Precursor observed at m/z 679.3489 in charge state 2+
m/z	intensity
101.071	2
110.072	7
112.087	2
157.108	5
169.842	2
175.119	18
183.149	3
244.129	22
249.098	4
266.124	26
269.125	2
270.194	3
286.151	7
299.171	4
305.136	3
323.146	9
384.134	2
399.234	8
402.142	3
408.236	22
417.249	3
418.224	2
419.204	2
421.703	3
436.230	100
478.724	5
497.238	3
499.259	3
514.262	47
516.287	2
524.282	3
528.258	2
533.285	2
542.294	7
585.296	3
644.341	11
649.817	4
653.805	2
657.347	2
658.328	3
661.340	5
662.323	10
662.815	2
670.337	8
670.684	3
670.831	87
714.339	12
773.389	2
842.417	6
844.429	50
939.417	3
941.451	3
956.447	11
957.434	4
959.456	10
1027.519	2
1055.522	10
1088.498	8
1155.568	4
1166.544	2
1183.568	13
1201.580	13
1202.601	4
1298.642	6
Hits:
* RIEDAEQNVQR - 99%
Mods: none
Monoisotopic mass: 1356.6746 Da
Precursor mass error: +6.4 ppm
Share of listed intensity explained: 57%
Backbone bonds with an ion: 10 of 10
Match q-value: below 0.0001
Measured neutral mass: 1356.683 Da
Stretches of unproven order: none
Fragment ions:
670.831: p-NH3 2+
844.429: y7
514.262: b4
175.119: y1
1201.580: y10
1183.568: b10
714.339: b6
956.447: b8
644.341: y5
959.456: y8
1055.522: b9
399.234: b3
1088.498: y9
670.337: p-H2O 2+
286.151: y2-NH3
478.724: b8 2+
157.108: y1-H2O
1155.568: a10
497.238: b4-NH3
941.451: y8-H2O
585.296: b5
270.194: b2
499.259: y4-NH3
939.417: b8-NH3
421.703: b7 2+
1027.519: a9
112.087: imm R-NH3
1166.544: b10-NH3
516.287: y4
773.389: y6
101.071: imm Q
528.258: b9 2+

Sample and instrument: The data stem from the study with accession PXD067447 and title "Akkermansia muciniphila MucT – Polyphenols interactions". Organism of origin: Akkermansia muciniphila ATCC BAA-835. Recorded for this sample: strain: MucT (ATCC BAA-835); material: cells; medium: basal medium; treatment: vehicle control; time: 12 h. Digestion: trypsin. Precursors were fragmented using HCD; instrument: Orbitrap Exploris 480.